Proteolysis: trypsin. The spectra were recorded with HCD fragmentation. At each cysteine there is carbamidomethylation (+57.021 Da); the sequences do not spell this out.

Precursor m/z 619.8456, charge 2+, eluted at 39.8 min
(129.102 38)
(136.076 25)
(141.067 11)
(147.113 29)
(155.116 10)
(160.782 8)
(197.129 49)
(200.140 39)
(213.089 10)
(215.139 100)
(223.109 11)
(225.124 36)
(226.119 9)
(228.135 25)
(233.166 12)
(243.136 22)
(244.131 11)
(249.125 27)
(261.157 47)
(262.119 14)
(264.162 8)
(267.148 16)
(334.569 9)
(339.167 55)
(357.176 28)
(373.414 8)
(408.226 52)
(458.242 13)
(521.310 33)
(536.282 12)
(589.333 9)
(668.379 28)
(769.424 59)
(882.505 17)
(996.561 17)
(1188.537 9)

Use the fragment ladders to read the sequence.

The neutral mass of the precursor (m/z 619.8456, 2+) is 1237.677 Da.

y ladder from the C-terminus, baseline water + proton = 19.018:
y1 147.113: +128.095 = K
y2 261.157: +114.044 = N
y3 408.226: +147.069 = F
y4 521.310: +113.084 = L/I
y5 668.379: +147.069 = F
y6 769.424: +101.045 = T
y7 882.505: +113.081 = L/I
y8 996.561: +114.056 = N
Beyond the last y ion, up to the whole peptide (MH+): 242.12 = a gap (could be E + L/I, or K + N, in either order)

b series, N-terminal end first, starting from the mass of a proton (1.007):
b2 243.136: +242.129 = a gap (could be E + L/I, or K + N, in either order)
b3 357.176: +114.040 = N

Partial sequence: [242.129]NLTFLFNK. I and L are not distinguished.

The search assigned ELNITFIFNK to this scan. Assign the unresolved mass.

Gap 242.129 -> EL (242.127)
Peptide mass: 1237.671 Da (calculated).

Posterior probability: 99%
Annotation: y1+ = 147.113; y2+ = 261.157; y3+ = 408.226; y4+ = 521.310; y5+ = 668.379; y6+ = 769.424; y7+ = 882.505; y8+ = 996.561; b2+ = 243.136; b3+ = 357.176; y1-H2O+ = 129.102; y2-NH3+ = 244.131; b2-H2O+ = 225.124; b3-H2O+ = 339.167; a2+ = 215.139; int(LN-CO) = 200.140; int(LN) = 228.135; int(TF) = 249.125; int(FN) = 262.119